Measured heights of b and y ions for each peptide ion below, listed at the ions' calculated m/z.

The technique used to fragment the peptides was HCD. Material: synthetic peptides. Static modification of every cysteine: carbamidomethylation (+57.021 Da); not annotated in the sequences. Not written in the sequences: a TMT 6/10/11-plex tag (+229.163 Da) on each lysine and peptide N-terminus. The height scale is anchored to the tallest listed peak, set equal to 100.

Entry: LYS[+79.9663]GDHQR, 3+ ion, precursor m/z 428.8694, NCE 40
* m=175.119;h=90 "y1"
* m=220.622;h=72 "y3^2"
* m=278.135;h=7 "y4^2"
* m=303.178;h=100 "y2"
* m=343.254;h=66 "b1"
* m=440.236;h=61 "y3"
* m=506.318;h=8 "b2"
* m=555.263;h=11 "y4"
* m=612.285;h=4 "y5"
* m=845.364;h=7 "b5"

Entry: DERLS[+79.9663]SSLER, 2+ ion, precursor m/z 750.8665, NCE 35
* m=175.119;h=100 "y1"
* m=304.162;h=8 "y2"
* m=345.197;h=65 "b1"
* m=474.240;h=13 "b2"
* m=504.278;h=6 "y4"
* m=578.772;h=15 "y9^2"
* m=591.310;h=19 "y5"
* m=630.341;h=12 "b3"
* m=663.811;h=7 "b9^2"
* m=743.425;h=6 "b4"
* m=1156.536;h=8 "y9"
* m=1326.614;h=5 "b9"

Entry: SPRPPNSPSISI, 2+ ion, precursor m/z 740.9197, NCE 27
* m=132.102;h=2 "y1"
* m=219.134;h=19 "y2"
* m=317.202;h=52 "b1"
* m=439.756;h=8 "b6^2"
* m=483.272;h=15 "b7^2"
* m=516.303;h=14 "y5"
* m=531.798;h=4 "b8^2"
* m=570.356;h=17 "b3"
* m=575.314;h=18 "b9^2"
* m=603.335;h=3 "y6"
* m=631.856;h=100 "b10^2"
* m=675.372;h=86 "b11^2"
* m=878.505;h=3 "b6"
* m=911.483;h=16 "y9"
* m=965.537;h=8 "b7"
* m=1164.637;h=31 "y11"

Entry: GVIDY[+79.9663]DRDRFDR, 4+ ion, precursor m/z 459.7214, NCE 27
* m=175.119;h=12 "y1"
* m=287.192;h=5 "b1"
* m=288.819;h=41 "y6^3"
* m=297.161;h=16 "y4^2"
* m=327.162;h=8 "y7^3"
* m=354.675;h=3 "y5^2"
* m=386.260;h=51 "b2"
* m=408.172;h=100 "y8^3"
* m=432.725;h=2 "y6^2"
* m=437.214;h=4 "y3"
* m=446.514;h=8 "y9^3"
* m=467.224;h=8 "b9^3"
* m=484.209;h=10 "y10^3"
* m=499.344;h=9 "b3"
* m=517.231;h=2 "y11^3"
* m=554.589;h=15 "b11^3"
* m=611.754;h=12 "y8^2"
* m=614.371;h=36 "b4"
* m=622.281;h=18 "b8^2"
* m=669.267;h=36 "y9^2"
* m=725.809;h=4 "y10^2"
* m=857.401;h=2 "b5"
* m=972.428;h=8 "b6"

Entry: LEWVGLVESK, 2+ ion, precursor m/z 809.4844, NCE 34
* m=343.254;h=46 "b1"
* m=376.276;h=24 "y1"
* m=463.308;h=53 "y2"
* m=472.297;h=100 "b2"
* m=592.350;h=39 "y3"
* m=658.376;h=64 "b3"
* m=691.419;h=30 "y4"
* m=757.445;h=43 "b4"
* m=804.503;h=13 "y5"
* m=814.466;h=34 "b5"
* m=861.524;h=73 "y6"
* m=927.550;h=29 "b6"
* m=960.593;h=30 "y7"
* m=1026.619;h=18 "b7"
* m=1146.672;h=21 "y8"
* m=1155.661;h=13 "b8"
* m=1242.693;h=4 "b9"
* m=1275.715;h=14 "y9"

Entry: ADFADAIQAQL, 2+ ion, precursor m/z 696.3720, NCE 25
* m=260.160;h=29 "y2"
* m=301.207;h=1 "b1"
* m=331.198;h=18 "y3"
* m=416.234;h=2 "b2"
* m=459.256;h=12 "y4"
* m=563.303;h=3 "b3"
* m=572.340;h=3 "y5"
* m=634.340;h=5 "b4"
* m=749.367;h=28 "b5"
* m=820.404;h=100 "b6"
* m=933.488;h=86 "b7"
* m=1061.547;h=46 "b8"
* m=1132.584;h=38 "b9"

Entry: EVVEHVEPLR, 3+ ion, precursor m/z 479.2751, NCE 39
* m=175.119;h=35 "y1"
* m=193.132;h=1 "y3^2"
* m=288.203;h=3 "y2"
* m=359.213;h=29 "b1"
* m=375.716;h=17 "y6^2"
* m=385.256;h=70 "y3"
* m=412.229;h=54 "b5^2"
* m=458.281;h=59 "b2"
* m=461.763;h=3 "b6^2"
* m=489.772;h=1 "y8^2"
* m=514.298;h=45 "y4"
* m=526.285;h=7 "b7^2"
* m=557.350;h=54 "b3"
* m=574.811;h=2 "b8^2"
* m=613.367;h=62 "y5"
* m=686.392;h=100 "b4"
* m=750.426;h=13 "y6"
* m=823.451;h=5 "b5"
* m=879.468;h=5 "y7"
* m=978.537;h=1 "y8"